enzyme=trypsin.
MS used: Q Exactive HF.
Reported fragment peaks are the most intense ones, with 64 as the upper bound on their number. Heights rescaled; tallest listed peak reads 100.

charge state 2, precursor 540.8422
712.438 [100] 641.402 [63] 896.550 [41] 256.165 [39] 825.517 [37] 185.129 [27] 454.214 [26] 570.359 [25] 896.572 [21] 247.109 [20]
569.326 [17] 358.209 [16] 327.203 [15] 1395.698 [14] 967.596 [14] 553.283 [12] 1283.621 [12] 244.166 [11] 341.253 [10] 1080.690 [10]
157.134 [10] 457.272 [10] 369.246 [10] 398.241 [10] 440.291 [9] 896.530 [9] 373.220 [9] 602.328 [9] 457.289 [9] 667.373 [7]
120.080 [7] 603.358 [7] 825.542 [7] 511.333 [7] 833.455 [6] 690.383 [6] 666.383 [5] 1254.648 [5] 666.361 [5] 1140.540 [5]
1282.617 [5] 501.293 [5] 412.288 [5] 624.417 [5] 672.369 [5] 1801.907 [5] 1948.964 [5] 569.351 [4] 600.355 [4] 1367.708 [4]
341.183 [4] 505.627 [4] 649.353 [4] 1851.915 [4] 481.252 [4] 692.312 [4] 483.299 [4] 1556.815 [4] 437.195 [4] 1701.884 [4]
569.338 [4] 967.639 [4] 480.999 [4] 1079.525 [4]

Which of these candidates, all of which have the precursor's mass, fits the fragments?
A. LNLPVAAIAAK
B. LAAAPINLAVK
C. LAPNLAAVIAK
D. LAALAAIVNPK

Option: D; peptide: LAALAAIVNPK.

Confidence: very high
Fragment annotation: a2 at 157.134, b2 at 185.129, y2 at 244.166, b3 at 256.165, internal IVN at 327.203, y3-NH3 at 341.183, a4 at 341.253, y3 at 358.209, b4 at 369.246, internal AIVN at 398.241, b5 at 440.291, y4 at 457.272, b6 at 511.333, y5 at 570.359, b7 at 624.417, y6 at 641.402, y7 at 712.438, y8 at 825.517, y9 at 896.550, y10 at 967.596